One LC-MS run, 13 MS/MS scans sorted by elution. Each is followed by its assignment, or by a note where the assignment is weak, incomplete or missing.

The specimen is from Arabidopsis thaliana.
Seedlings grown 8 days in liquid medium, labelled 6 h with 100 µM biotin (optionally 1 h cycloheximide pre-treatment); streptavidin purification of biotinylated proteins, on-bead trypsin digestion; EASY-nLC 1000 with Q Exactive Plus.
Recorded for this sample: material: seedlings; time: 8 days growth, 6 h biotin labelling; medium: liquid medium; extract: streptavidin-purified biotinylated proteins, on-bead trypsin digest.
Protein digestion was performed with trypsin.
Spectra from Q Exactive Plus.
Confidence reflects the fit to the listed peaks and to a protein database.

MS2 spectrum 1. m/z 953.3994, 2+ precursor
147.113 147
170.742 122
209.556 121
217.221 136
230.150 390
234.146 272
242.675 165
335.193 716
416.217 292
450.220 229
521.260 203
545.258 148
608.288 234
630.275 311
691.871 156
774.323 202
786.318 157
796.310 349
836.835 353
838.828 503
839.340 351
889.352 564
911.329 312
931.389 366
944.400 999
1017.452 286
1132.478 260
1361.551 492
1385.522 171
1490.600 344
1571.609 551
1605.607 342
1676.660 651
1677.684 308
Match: TKADEGGDDSSNVSADTSK with a sodium ion in place of a proton (+21.982 Da) (unlocalised)
Certainty: fairly high, 90%
Neutral mass: 1904.784 Da
Annotated peaks: 147.113 (y1); 230.150 (b2); 234.146 (y2); 335.193 (y3); 416.217 (b4); 450.220 (y4); 521.260 (y5); 545.258 (b5); 608.288 (y6); 774.323 (b8); 786.318 (b16++); 836.835 (b17++); 838.828 (y17++); 911.329 (b9); 944.400 (precursor-H2O++); 1132.478 (y11); 1361.551 (y14); 1385.522 (b14); 1490.600 (y15); 1571.609 (b16); 1605.607 (y16); 1676.660 (y17)

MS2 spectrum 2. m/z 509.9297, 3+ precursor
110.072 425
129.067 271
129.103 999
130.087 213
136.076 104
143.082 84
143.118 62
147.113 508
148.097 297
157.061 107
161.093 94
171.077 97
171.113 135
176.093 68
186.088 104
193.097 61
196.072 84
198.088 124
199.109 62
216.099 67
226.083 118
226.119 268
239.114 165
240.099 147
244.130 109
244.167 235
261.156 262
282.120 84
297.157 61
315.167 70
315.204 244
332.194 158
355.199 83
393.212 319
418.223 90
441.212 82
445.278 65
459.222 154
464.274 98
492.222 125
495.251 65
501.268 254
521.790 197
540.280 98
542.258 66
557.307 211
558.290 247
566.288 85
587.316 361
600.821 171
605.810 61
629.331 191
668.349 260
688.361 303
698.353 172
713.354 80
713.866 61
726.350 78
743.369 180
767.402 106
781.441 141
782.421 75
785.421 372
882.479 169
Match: KN(deam)NTVANPTSQQPK
Certainty: medium, 70%
Alternatives: KNN(deam)TVANPTSQQPK (very low, 30%)
The fragments leave the site open.
Neutral mass: 1526.767 Da
Annotated peaks (best match): 129.103 (y1-H2O); 130.087 (y1-NH3); 147.113 (y1); 171.077 (b3-NH3++); 226.119 (b2-H2O); 244.130 (b2); 244.167 (y2); 315.167 (b6++); 355.199 (y3-NH3); 393.212 (y7++); 441.212 (b4-H2O); 459.222 (b4); 540.280 (b5-H2O); 542.258 (internal-PTSQQ); 558.290 (b5); 587.316 (y5); 629.331 (b6); 688.361 (y6); 726.350 (b7-NH3); 743.369 (b7); 767.402 (y7-H2O); 785.421 (y7)

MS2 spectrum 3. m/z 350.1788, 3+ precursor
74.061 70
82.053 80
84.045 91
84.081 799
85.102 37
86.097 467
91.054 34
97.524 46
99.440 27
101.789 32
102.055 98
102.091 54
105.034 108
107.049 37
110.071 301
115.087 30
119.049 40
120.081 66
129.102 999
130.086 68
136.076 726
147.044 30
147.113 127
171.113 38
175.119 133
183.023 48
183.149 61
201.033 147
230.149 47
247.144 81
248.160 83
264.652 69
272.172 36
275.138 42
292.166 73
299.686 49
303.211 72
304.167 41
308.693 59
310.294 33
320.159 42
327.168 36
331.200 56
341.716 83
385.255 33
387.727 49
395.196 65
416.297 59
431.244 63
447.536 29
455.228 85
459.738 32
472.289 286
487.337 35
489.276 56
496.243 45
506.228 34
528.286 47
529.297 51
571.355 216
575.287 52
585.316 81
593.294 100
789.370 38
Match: YKYPTM(ox)TK via the M+1 peak
Certainty: high, 99%
Modifications: oxidation on M6
Explained intensity: 49%
Backbone bonds with an ion: 6 of 7
Source protein: ABC transporter E family member 2 (ABCE2, Q8LPJ4)
Position in protein: 350-357
Neutral mass: 1047.515 Da (M+1 peak)
Annotated peaks: 74.061 (y1++); 84.081 (Imm-K-NH3); 129.102 (y1-H2O); 130.086 (y1-NH3); 136.076 (Imm-Y); 147.113 (y1); 230.149 (y2-H2O); 248.160 (y2); 275.138 (b2-NH3); 292.166 (b2); 327.168 (b5++); 331.200 (y3-CH4SO); 395.196 (y3); 455.228 (b3); 496.243 (y4); 529.297 (y5-CH4SO); 575.287 (y5-H2O); 593.294 (y5)

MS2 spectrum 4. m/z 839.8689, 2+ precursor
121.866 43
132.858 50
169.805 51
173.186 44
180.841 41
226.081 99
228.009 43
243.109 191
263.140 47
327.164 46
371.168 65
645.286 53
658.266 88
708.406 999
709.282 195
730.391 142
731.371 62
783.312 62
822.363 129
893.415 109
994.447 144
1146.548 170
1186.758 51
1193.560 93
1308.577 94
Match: NQQDAQTAINEM(ox)N(deam)GK
Certainty: medium, 75%
Alternatives: NQQDAQTAIN(deam)EM(ox)NGK (very low, 25%)
The fragments leave the site open.
Neutral mass: 1677.723 Da
Annotated peaks (best match): 226.081 (b2-NH3); 243.109 (b2); 371.168 (b3); 645.286 (y6-CH4SO); 709.282 (y6); 822.363 (y7); 893.415 (y8); 994.447 (y9); 1193.560 (y11); 1308.577 (y12)

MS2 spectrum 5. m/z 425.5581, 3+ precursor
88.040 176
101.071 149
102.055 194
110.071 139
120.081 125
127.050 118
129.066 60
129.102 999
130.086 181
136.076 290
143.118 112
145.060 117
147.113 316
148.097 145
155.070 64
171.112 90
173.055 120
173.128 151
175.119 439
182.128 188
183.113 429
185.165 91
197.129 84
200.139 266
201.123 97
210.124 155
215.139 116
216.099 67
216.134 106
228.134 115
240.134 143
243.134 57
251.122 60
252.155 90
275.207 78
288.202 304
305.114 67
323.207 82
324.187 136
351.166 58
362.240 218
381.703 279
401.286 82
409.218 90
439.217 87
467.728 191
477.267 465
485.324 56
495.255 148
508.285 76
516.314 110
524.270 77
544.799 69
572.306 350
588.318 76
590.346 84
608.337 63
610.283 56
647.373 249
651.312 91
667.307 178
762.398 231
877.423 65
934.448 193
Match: QVIGDN(deam)GLDSKK
Certainty: high, 99%
Modifications: deamidation on N6
Mass error: +0.8 ppm
Explained intensity: 50%
Backbone bonds with an ion: 10 of 11
Neutral mass: 1273.652 Da
Annotated peaks: 88.040 (Imm-D); 101.071 (a1); 129.102 (y1-H2O); 130.086 (y1-NH3); 147.113 (y1); 200.139 (a2); 210.124 (b2-H2O); 228.134 (b2); 275.207 (y2); 323.207 (b3-H2O); 324.187 (y6++); 362.240 (y3); 381.703 (y7++); 439.217 (y8++); 467.728 (y9++); 477.267 (y4); 495.255 (b5-H2O); 524.270 (y10++); 590.346 (y5); 610.283 (b6-H2O); 647.373 (y6); 667.307 (b7-H2O); 762.398 (y7); 877.423 (y8); 934.448 (y9)

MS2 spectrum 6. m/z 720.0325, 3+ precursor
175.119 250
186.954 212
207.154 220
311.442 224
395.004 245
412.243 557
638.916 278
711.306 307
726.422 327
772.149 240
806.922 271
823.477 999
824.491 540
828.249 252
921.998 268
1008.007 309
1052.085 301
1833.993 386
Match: AASSLDESDDKSKPPVVQQR via the M+1 peak
Certainty: fairly high, 90%
Modifications: none
Explained intensity: 44%
Backbone bonds with an ion: 5 of 19
Neutral mass: 2157.076 Da (M+1 peak)
Annotated peaks: 175.119 (y1); 412.243 (y7++); 726.422 (y6); 806.922 (y14++); 823.477 (y7); 1008.007 (y18++)

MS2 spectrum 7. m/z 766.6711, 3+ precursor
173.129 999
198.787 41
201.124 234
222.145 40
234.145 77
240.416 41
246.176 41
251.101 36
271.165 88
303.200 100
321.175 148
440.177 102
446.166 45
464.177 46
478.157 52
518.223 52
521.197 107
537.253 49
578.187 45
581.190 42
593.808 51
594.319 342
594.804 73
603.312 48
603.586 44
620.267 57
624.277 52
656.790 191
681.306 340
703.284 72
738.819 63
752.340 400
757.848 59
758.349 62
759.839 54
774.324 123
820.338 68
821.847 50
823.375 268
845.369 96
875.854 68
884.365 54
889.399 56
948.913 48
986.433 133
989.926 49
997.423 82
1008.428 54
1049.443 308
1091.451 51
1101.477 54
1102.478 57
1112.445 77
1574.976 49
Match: SISDKQNTTAEDYAAGSSESSK, carrying a sodium ion in place of a proton (+21.982 Da) at an undetermined site
Certainty: fairly high, 90%
Neutral mass: 2296.991 Da
Annotated peaks: 173.129 (a2); 201.124 (b2); 234.145 (y2); 321.175 (y3); 537.253 (y5); 624.277 (y6); 656.790 (b12++); 681.306 (y7); 752.340 (y8); 820.338 (y16++); 823.375 (y9); 875.854 (y17-NH3++); 884.365 (y17++); 986.433 (y10); 997.423 (y19-NH3++); 1049.443 (y20++); 1101.477 (y11); 1102.478 (y11 isotope)

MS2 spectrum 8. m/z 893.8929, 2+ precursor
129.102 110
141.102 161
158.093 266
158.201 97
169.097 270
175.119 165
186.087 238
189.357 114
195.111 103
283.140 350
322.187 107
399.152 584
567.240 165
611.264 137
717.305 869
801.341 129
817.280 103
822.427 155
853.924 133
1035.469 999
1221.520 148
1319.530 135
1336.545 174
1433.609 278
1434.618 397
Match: NAPAPN(deam)ADPYSDNHFR
Certainty: high, 99%
Modifications: deamidation on N6
Mass error: +0.3 ppm
Explained intensity: 87%
Backbone bonds with an ion: 8 of 15
Source protein: Phragmoplastin DRP1C (DRP1C, Q8LF21)
Position in protein: 509-524
Neutral mass: 1785.771 Da
Annotated peaks: 141.102 (internal-AP-CO); 158.093 (a2); 169.097 (internal-AP); 175.119 (y1); 186.087 (b2); 283.140 (b3); 322.187 (y2); 399.152 (internal-PN(deam)AD); 567.240 (y9-NH3++); 611.264 (y10++); 717.305 (y12++); 801.341 (y14++); 1035.469 (y8); 1221.520 (y10); 1319.530 (y11-NH3); 1336.545 (y11); 1433.609 (y12); 1434.618 (y12 isotope)

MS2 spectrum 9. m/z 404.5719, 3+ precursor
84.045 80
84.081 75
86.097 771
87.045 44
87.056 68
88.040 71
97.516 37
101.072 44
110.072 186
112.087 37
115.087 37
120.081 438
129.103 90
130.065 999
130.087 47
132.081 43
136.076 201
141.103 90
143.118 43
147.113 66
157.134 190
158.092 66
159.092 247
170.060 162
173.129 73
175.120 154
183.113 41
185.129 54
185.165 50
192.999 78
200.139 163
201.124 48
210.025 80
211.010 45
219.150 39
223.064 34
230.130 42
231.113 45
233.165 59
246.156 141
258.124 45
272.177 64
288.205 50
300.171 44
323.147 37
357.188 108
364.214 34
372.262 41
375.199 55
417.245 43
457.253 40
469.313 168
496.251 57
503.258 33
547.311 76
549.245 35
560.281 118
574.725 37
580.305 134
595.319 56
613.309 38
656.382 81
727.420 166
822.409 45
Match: ALIWAAGRPQK via the M+1 peak
Certainty: low, 55%
Neutral mass: 1210.694 Da (M+1 peak)
Annotated peaks: 84.045 (Imm-Q-NH3); 84.081 (Imm-K-NH3); 86.097 (Imm-L/I); 101.072 (Imm-Q); 112.087 (Imm-R-NH3); 129.103 (y1-H2O); 130.087 (y1-NH3); 147.113 (y1); 157.134 (a2); 159.092 (Imm-W); 185.129 (b2); 364.214 (y7++); 457.253 (y8++); 656.382 (y6); 727.420 (y7)

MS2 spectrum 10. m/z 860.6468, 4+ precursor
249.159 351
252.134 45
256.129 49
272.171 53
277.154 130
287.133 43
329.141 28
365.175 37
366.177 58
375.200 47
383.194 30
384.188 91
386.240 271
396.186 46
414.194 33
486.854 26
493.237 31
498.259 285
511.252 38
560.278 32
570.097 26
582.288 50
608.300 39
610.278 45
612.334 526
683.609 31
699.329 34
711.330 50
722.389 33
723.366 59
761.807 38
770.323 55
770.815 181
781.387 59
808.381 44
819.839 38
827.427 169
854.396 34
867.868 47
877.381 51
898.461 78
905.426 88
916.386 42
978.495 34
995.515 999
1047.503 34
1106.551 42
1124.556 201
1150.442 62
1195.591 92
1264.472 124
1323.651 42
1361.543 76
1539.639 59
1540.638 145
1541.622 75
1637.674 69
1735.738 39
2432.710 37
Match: YLN(deam)DYESSHSTGAGGPPPPTSQAEPASQPEPAAK
Certainty: medium, 70%
Neutral mass: 3438.558 Da
Annotated peaks: 249.159 (a2); 252.134 (internal-GPP); 256.129 (internal-PAS); 277.154 (b2); 287.133 (internal-SQA); 383.194 (internal-PPTS); 384.188 (internal-PASQ); 386.240 (y4); 498.259 (y10++); 511.252 (internal-PPTSQ); 582.288 (internal-PPTSQA); 608.300 (internal-PPPTSQ); 610.278 (internal-PASQPE); 612.334 (y6); 722.389 (y7-H2O); 723.366 (y7-NH3); 761.807 (b15-H2O++); 770.815 (b15++); 827.427 (y8); 867.868 (b17++); 898.461 (y9); 916.386 (b18++); 978.495 (y10-NH3); 995.515 (y10); 1106.551 (y11-H2O); 1124.556 (y11); 1195.591 (y12); 1323.651 (y13); 1540.638 (b15); 1637.674 (b16)

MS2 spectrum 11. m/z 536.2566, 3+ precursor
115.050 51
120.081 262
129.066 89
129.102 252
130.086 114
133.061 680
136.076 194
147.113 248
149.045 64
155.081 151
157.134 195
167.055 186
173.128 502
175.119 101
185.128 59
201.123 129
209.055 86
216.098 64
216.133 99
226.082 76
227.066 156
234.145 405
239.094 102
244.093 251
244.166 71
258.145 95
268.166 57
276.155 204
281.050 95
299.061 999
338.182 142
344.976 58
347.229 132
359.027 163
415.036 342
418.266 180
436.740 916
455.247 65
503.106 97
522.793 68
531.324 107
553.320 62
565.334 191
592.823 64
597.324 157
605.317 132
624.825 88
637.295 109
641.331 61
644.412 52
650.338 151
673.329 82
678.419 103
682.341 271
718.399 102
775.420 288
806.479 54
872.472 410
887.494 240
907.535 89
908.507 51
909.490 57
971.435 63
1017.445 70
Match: DQN(deam)GM(ox)HTQLFALSK
Certainty: fairly high, 90%
Modifications: deamidation on N3 and oxidation on M5
Mass error: +1.4 ppm
Explained intensity: 31%
Backbone bonds with an ion: 10 of 13
Neutral mass: 1605.748 Da
Annotated peaks: 120.081 (Imm-F); 129.102 (y1-H2O); 130.086 (y1-NH3); 147.113 (y1); 201.123 (y4-NH3++); 216.098 (a2); 216.133 (y2-H2O); 226.082 (b2-H2O); 227.066 (b2-NH3); 234.145 (y2); 244.093 (b2); 347.229 (y3); 418.266 (y4); 522.793 (y9++); 565.334 (y5); 592.823 (y11-CH4SO++); 624.825 (y11++); 650.338 (y12-CH4SO++); 673.329 (y12-H2O++); 678.419 (y6); 682.341 (y12++); 806.479 (y7)

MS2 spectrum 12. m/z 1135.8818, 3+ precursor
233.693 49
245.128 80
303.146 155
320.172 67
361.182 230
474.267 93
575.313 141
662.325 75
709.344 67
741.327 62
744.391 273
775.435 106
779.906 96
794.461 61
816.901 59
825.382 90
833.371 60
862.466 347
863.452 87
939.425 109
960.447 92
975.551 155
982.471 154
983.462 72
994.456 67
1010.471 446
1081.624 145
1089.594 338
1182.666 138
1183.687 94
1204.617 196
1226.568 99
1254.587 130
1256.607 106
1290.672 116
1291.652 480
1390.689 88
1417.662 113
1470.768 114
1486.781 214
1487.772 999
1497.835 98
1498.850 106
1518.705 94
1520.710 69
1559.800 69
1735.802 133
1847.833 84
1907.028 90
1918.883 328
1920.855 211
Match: YRPSSAYNAPFYTTNGGAPVSN(deam)NISSLTIGER
Certainty: fairly high, 95%
Alternatives: YRPSSAYNAPFYTTNGGAPVSNN(deam)ISSLTIGER (very low, 5%)
The fragments leave the site open.
Modifications: deamidation on N22
Mass error: -1.1 ppm
Explained intensity: 69%
Backbone bonds with an ion: 19 of 31
Neutral mass: 3404.624 Da
Annotated peaks (best match): 245.128 (internal-PF); 303.146 (b2-NH3); 320.172 (b2); 361.182 (y3); 474.267 (y4); 575.313 (y5); 662.325 (b6); 744.391 (y14++); 775.435 (y7); 779.906 (y15++); 825.382 (b7); 862.466 (y8); 939.425 (b8); 975.551 (y9); 982.471 (a9); 1010.471 (b9); 1089.594 (y10); 1204.617 (y11); 1254.587 (b11); 1291.652 (y12); 1417.662 (b12); 1470.768 (y14-NH3); 1487.772 (y14); 1518.705 (b13); 1847.833 (b17); 1918.883 (b18)

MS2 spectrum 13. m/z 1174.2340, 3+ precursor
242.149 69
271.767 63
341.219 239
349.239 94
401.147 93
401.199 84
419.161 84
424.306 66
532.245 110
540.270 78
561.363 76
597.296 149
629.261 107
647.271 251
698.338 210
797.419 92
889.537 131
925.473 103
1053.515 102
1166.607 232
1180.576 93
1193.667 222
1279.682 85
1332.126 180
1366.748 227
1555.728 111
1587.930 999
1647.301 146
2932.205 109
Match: VQLAEGM(ox)LSESYTFFSEAFSILQQVTGPMHR via the M+1 peak
Certainty: fairly high, 90%
Modifications: oxidation on M7
Explained intensity: 35%
Backbone bonds with an ion: 10 of 30
Neutral mass: 3519.680 Da (M+1 peak)
Annotated peaks: 341.219 (b3); 540.270 (y4); 597.296 (y5); 698.338 (y6); 797.419 (y7); 925.473 (y8); 1053.515 (y9); 1166.607 (y10); 1279.682 (y11); 1366.748 (y12); 1555.728 (b14-NH3)